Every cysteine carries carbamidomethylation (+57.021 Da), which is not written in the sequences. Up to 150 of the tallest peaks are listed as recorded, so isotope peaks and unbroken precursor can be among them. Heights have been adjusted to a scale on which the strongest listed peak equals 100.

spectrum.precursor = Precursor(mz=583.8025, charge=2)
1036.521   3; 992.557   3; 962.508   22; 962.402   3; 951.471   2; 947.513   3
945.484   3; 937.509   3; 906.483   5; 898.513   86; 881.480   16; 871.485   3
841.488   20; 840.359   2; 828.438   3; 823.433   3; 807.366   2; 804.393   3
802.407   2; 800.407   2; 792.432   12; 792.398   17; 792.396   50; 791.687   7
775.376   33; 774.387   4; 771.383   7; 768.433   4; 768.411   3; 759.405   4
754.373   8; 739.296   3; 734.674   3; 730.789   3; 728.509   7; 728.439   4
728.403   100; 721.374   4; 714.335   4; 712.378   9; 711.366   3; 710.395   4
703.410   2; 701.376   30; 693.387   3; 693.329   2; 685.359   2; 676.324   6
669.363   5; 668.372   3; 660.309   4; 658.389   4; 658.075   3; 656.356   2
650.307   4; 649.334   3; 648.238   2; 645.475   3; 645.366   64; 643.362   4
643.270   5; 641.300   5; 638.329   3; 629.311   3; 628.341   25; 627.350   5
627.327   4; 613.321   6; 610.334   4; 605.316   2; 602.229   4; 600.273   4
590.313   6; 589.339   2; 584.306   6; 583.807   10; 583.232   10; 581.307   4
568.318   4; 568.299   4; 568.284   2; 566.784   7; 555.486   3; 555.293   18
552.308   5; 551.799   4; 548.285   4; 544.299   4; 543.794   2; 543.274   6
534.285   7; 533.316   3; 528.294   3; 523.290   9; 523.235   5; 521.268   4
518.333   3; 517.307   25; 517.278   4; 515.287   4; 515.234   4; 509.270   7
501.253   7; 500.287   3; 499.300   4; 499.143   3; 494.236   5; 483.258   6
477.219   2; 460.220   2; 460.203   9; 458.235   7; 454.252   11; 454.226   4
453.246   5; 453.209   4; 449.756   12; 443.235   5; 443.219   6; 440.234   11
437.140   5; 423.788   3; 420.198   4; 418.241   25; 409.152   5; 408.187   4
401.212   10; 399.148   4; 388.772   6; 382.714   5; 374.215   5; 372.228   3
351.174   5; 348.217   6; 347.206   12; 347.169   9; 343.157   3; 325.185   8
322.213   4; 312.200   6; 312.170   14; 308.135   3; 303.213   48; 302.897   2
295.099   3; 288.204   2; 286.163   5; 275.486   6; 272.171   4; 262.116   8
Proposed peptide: GFGLM[+15.9949]QVDKR (confidence 99%)
Mods: oxidation on M5; Chemical formula: C50H83N15O15S; Calculated monoisotopic mass: 1165.5914 Da; Explained intensity: 45%; Backbone bonds with an ion: 8 of 9; Observed mass: 1165.590 Da; Order not shown by the fragments: K9-R10
Peak assignments: 303.213: y2 +KR, 418.241: y3 +D, 517.307: y4 +V, 645.366: y5 +Q, 792.398: y6 +M[+15.9949], 453.246: y7++ +L, 962.508: y8 +G, 555.293: y9++ +F, 262.116: b3 +GFG, 401.212: y3-NH3, 499.300: y4-H2O, 500.287: y4-NH3, 627.350: y5-H2O, 628.341: y5-NH3, 728.403: y6-CH4SO, 774.387: y6-H2O, 775.376: y6-NH3, 841.488: y7-CH4SO, 898.513: y8-CH4SO, 945.484: y8-NH3, 523.290: y9-CH4SO++, 458.235: b5-CH4SO, 551.799: precursor-CH4SO++, 343.157: int QVD

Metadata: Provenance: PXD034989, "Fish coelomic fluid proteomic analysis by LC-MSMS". The digest was prepared with trypsin. What were the spectra measured on? timsTOF Pro.